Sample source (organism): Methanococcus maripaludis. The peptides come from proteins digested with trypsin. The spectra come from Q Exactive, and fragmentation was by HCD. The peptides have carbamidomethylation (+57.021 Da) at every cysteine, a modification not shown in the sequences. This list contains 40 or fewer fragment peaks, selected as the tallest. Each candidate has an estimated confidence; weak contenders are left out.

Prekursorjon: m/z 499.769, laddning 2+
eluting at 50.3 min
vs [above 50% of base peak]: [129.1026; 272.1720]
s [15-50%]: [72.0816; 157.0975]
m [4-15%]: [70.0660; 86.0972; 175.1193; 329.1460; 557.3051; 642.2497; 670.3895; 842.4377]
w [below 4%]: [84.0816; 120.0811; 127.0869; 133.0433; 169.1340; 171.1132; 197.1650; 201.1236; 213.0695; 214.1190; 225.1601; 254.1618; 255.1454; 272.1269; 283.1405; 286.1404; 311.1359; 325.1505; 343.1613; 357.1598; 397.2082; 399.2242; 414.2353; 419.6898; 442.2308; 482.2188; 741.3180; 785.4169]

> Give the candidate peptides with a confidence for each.
GVGDLGLDPR, probability 99%

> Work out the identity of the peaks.
* 70.0660 = immonium P
* 72.0816 = immonium V
* 86.0972 = immonium L/I
* 129.1026 = a(2)
* 157.0975 = b(2)
* 171.1132 = internal-LG
* 175.1193 = y(1)
* 214.1190 = b(3)
* 254.1618 = y(2)-H2O
* 255.1454 = y(2)-NH3
* 272.1269 = internal-VGD
* 272.1720 = y(2)
* 286.1404 = internal-GDL
* 311.1359 = b(4)-H2O
* 329.1460 = b(4)
* 343.1613 = internal-GDLG
* 399.2242 = internal-DLGL
* 414.2353 = a(5)
* 442.2308 = b(5)
* 557.3051 = y(5)
* 670.3895 = y(6)
* 785.4169 = y(7)
* 842.4377 = y(8)

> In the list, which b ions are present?
b2, b3, b4 and b5.

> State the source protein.
Branched-chain-amino-acid aminotransferase (ilvE, Q6M0Y6), residues 94 to 103.

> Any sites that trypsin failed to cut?
None present.

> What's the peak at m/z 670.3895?
That's y(6) at m/z 670.3895, in other words the last 6 residues (LGLDPR), charge 1+.